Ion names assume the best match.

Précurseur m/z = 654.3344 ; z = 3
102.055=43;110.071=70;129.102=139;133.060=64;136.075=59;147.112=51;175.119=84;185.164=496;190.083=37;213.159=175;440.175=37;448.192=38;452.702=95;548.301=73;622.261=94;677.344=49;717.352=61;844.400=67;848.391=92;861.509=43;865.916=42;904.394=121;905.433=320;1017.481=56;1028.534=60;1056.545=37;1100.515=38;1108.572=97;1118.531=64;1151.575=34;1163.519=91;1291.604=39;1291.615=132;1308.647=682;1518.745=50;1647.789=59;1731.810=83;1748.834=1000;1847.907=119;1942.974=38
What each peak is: imm(E) = 102.06; y1-H2O = 129.10; y1 = 147.11; a2 = 185.16; b2 = 213.16; y5 = 548.30; y6 = 677.34; y15-H2O^2+ = 865.92; y8 = 905.43; b9 = 1056.55; y10 = 1163.52; y11 = 1291.62; y13 = 1518.75; y14 = 1647.79; y15-NH3 = 1731.81; y15 = 1748.83; y16 = 1847.91
Ranking:
#1 LVTENLKEEPMESGKEK | high, 99%
Calculated mass: 1959.9823 Da | Precursor mass error: -0.5 ppm | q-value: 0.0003 | Species: Homo sapiens

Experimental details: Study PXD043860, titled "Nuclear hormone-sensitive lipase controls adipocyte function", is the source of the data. Sample origin: Homo sapiens. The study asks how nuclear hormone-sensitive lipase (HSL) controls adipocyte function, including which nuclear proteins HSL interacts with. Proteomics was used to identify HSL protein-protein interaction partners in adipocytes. Protein cleavage by trypsin. Spectrometer: Q Exactive. Fragment peaks have been charge-reduced to 1+ wherever their charge could be determined.